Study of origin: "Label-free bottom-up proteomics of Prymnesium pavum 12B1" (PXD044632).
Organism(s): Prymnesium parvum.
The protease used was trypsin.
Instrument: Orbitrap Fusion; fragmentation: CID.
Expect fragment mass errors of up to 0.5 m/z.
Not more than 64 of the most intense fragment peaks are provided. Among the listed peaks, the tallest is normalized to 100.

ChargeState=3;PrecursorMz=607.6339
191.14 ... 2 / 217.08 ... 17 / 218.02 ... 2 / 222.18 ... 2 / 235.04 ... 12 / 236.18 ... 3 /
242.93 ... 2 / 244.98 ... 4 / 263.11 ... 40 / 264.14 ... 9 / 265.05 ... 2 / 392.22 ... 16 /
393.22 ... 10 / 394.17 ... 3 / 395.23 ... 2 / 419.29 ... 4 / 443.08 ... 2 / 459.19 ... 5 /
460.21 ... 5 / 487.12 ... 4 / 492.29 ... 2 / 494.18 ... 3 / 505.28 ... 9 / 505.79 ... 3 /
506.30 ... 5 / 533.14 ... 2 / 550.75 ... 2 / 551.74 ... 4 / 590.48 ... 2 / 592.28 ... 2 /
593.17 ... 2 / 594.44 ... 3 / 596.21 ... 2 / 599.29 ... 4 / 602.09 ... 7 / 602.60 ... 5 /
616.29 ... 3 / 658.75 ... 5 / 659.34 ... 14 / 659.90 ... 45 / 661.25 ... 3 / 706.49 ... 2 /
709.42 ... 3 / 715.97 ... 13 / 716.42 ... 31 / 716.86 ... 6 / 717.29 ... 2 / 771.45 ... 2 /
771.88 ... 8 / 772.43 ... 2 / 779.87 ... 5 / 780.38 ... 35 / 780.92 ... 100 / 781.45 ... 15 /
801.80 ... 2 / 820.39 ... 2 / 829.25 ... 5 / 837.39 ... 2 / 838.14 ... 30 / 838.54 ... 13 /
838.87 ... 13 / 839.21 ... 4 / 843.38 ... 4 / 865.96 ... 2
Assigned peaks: y11^2 = 659.34, y13^2 +EL = 780.38, b2 +FD = 263.11, b3 +E = 392.22, b4 +L = 505.28, b5 +S = 592.28, b14^2 = 838.14, a2 = 235.04
Suggested sequence: FDELSETYKDVSFLK
P(correct): 99%
Monoisotopic mass: 1819.8880 Da | Mass error: -4.5 ppm | Share of listed intensity explained: 28% | Bond coverage: 5 of 14 | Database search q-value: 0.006 | Source protein: Thioredoxin domain-containing protein (AB1Y20_008236, A0AB34IWA8) | Protein's organism: Prymnesium parvum | Order not fixed by the main ion series: F1-D2, E6-L14